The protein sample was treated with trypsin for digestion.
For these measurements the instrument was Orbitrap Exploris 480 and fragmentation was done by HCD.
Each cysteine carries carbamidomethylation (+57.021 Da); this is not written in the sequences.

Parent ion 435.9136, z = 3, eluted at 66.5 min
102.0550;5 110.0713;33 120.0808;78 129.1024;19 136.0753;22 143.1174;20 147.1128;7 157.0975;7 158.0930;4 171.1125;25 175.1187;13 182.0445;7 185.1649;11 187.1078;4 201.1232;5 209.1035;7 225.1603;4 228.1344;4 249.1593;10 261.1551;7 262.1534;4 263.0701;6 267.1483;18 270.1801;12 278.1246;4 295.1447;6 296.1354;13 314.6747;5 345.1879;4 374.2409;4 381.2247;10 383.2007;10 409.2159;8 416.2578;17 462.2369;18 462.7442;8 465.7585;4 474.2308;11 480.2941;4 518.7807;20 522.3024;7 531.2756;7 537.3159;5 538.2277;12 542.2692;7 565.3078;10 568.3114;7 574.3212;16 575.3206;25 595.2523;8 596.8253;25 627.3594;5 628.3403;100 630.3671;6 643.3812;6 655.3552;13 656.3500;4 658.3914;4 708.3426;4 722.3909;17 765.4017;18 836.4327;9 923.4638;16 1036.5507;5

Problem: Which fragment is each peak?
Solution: 175.1187 (y1), 416.2578 (y4), 628.3403 (y6), 314.6747 (y6^2), 765.4017 (y7), 383.2007 (y7^2), 836.4327 (y8), 923.4638 (y9), 462.2369 (y9^2), 1036.5507 (y10), 518.7807 (y10^2), 568.3114 (y11^2), 596.8253 (y12^2), 171.1125 (b2), 270.1801 (b3), 158.0930 (y1-NH3), 143.1174 (a2), 129.1024 (GV-CO internal), 157.0975 (GV internal), 201.1232 (LS internal), 209.1035 (AH internal), 278.1246 (SAH-H2O internal), 296.1354 (SAH internal), 409.2159 (LSAH internal), 110.0713 (imm. H)

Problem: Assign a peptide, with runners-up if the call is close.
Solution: LGVLSAHPDLAGR
Posterior probability: 99%

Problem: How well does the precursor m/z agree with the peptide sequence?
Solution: That is an error of -0.9 ppm, since the calculated m/z is 435.9140.